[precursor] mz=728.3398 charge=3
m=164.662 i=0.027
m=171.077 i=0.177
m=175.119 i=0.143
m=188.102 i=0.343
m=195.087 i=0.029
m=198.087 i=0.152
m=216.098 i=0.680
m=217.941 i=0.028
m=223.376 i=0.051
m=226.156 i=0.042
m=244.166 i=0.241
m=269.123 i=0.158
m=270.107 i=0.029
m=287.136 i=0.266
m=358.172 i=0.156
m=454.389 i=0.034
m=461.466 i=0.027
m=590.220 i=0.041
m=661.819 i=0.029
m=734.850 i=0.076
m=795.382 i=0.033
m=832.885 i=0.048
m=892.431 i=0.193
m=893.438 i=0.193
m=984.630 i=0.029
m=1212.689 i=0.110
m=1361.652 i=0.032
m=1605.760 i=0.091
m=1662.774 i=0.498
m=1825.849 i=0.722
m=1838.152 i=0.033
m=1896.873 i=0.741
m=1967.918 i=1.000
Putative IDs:
1. NTAAYGHFGRSEPGFTWER	99%
Formula: C98H135N29O29
Mass error: -0.2 ppm
Matched intensity: 85%
Bonds covered: 9 of 18
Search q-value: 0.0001
Species: Nitrososphaera viennensis
Measured neutral mass: 2181.998 Da
Order not fixed by the main ion series: N1-T2, F8-E12, G14-E18
Fragment ions: 175.119 -> y(1), 188.102 -> a(2), 195.087 -> internal GH, 198.087 -> b(2)-H2O, 216.098 -> b(2), 269.123 -> b(3)-H2O, 270.107 -> b(3)-NH3, 287.136 -> b(3), 358.172 -> b(4), 734.850 -> y(12) 2+, 795.382 -> y(6), 892.431 -> y(7), 893.438 -> y(7) isotope, 1605.760 -> y(13), 1662.774 -> y(14), 1825.849 -> y(15), 1896.873 -> y(16), 1967.918 -> y(17)

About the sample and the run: The sample derives from Nitrososphaera viennensis EN76. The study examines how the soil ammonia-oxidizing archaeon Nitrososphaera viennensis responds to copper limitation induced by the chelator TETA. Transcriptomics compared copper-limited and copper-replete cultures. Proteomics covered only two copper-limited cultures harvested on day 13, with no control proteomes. The sample: strain: EN76; material: cells; treatment: copper limitation (TETA chelator); time: 13 days; extract: TRIzol protein extract. Proteins were digested with trypsin. MS/MS acquired on Q Exactive Plus. Charge deconvolution was applied to those fragments whose charge was readable.